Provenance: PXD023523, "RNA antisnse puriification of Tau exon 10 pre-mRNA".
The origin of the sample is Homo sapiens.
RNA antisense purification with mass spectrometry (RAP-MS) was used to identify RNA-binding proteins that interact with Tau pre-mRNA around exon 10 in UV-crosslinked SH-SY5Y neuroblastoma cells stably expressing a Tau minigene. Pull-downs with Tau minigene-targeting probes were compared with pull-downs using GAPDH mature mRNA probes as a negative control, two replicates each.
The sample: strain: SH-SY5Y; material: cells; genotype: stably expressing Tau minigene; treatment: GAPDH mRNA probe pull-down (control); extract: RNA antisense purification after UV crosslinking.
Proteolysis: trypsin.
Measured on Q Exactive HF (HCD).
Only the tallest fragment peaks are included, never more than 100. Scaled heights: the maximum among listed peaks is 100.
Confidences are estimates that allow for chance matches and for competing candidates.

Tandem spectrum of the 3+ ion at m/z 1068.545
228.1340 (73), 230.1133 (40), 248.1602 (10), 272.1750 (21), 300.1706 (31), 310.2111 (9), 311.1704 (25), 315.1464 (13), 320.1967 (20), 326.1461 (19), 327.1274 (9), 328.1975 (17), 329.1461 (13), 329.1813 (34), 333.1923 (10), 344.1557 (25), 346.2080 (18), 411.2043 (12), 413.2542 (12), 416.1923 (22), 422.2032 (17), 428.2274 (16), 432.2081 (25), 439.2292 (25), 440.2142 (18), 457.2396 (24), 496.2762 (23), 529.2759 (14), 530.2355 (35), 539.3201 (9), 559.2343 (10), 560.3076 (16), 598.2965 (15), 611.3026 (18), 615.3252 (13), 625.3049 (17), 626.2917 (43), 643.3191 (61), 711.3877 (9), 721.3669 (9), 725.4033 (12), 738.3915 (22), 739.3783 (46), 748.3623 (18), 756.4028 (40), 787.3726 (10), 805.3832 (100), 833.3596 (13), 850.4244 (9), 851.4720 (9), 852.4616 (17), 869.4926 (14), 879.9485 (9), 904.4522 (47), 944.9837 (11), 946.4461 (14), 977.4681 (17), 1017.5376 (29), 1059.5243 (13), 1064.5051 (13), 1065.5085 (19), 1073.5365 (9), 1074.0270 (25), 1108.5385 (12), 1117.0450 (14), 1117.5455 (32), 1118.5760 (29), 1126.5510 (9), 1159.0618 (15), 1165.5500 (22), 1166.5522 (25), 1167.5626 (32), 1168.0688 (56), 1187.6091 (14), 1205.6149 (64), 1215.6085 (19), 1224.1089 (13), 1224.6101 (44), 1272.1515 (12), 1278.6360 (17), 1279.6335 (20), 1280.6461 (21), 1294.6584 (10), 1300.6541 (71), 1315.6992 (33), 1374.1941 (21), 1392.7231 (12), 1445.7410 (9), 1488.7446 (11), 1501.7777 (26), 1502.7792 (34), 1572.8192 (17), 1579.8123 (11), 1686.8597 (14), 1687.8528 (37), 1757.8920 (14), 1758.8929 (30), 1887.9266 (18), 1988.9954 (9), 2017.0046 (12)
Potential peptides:
1) INTQWLLTSGTTEAN[Ammonia-loss]AWKSTLVGHDTFTK (35%)
2) another sequence or form (65%)
Precursor neutral mass: 3202.613 Da
Marked peaks: b2 228.1340, TQ internal 230.1133, y2 248.1602, WL-CO internal 272.1750, WL internal 300.1706, b3-H2O 311.1704, QW internal 315.1464, NTQ-H2O internal 326.1461, b3 329.1813, NTQ internal 344.1557, WLL internal 413.2542, TQW internal 416.1923, QWL internal 428.2274, b4-H2O 439.2292, b4-NH3 440.2142, b4 457.2396, y4 496.2762, TQWL internal 529.2759, NTQW internal 530.2355, y5 611.3026, a5 615.3252, b5-H2O 625.3049, b5-NH3 626.2917, b5 643.3191, b6-H2O 738.3915, b6-NH3 739.3783, y6 748.3623, b6 756.4028, y7-H2O 787.3726, y7 805.3832, b7-H2O 851.4720, b7-NH3 852.4616, b7 869.4926, y16++ 879.9485, y8 904.4522, y9 1017.5376, y20-NH3++ 1065.5085, y20++ 1074.0270, y21-H2O++ 1108.5385, y21++ 1117.5455, y10 1118.5760, y22-H2O++ 1159.0618, y22++ 1168.0688, y11-H2O 1187.6091, y11 1205.6149, y23-H2O++ 1215.6085, y23++ 1224.6101, y24-H2O++ 1272.1515, y12-H2O 1315.6992, y25++ 1374.1941, b13 1445.7410, y27++ 1488.7446, y13-H2O 1501.7777, y13-NH3 1502.7792, y14-H2O 1572.8192, y15 1687.8528, y16 1758.8929, y17 1887.9266, y18 1988.9954